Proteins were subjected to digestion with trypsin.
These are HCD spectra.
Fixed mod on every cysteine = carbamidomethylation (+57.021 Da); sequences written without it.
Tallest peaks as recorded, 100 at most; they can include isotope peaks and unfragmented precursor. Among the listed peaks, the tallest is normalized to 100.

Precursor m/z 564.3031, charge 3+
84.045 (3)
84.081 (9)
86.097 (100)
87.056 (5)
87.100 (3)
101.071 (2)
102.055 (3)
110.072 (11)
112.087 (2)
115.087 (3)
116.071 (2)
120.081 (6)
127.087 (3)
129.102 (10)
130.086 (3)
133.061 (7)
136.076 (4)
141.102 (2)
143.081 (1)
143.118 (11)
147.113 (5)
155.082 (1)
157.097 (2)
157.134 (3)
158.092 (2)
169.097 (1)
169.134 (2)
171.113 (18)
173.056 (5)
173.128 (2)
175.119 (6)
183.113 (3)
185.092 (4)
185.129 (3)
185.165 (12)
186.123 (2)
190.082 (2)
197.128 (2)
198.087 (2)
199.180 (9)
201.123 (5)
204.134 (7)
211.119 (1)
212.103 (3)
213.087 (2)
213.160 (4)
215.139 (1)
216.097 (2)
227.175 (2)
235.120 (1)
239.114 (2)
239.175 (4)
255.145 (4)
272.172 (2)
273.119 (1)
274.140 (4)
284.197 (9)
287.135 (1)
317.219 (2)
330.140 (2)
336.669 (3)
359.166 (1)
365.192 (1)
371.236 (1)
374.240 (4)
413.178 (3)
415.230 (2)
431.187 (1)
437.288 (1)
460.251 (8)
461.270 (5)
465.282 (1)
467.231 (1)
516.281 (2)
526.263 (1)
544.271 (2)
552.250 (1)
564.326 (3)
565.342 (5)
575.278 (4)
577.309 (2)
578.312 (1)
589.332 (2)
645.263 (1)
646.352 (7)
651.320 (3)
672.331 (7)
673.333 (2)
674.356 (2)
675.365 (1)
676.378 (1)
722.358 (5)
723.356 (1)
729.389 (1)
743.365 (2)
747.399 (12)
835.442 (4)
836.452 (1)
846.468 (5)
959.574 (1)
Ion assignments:
L/I immonium: 86.10
H immonium: 110.07
int VAL: 284.20
y4: 460.25
y6: 672.33
y1: 175.12
b8: 722.36
y2-NH3: 255.15
y5: 575.28
b9: 835.44
b3-H2O: 212.10
y6^2: 336.67
Q-NH3 immonium: 84.05
L/I immonium isotope: 87.10
a2: 115.09
b7: 651.32
b5-H2O^2: 239.11
Q immonium: 101.07
y2: 272.17
y1-NH3: 158.09
y6 isotope: 673.33
y7: 743.37
R-NH3 immonium: 112.09
b8 isotope: 723.36
b2: 143.08
b6: 552.25
b9 isotope: 836.45
int ASQ: 287.14
int HGVA: 365.19
Possible sequences: {"AASQHGVALIAPDTSPR": "very high, 99%"}
Mods: none; Molecular formula: C72H119N23O24; Share of listed intensity explained: 44%; Observed mass: 1689.887 Da; Residues whose order the peaks leave open: S3-G6, T14-S15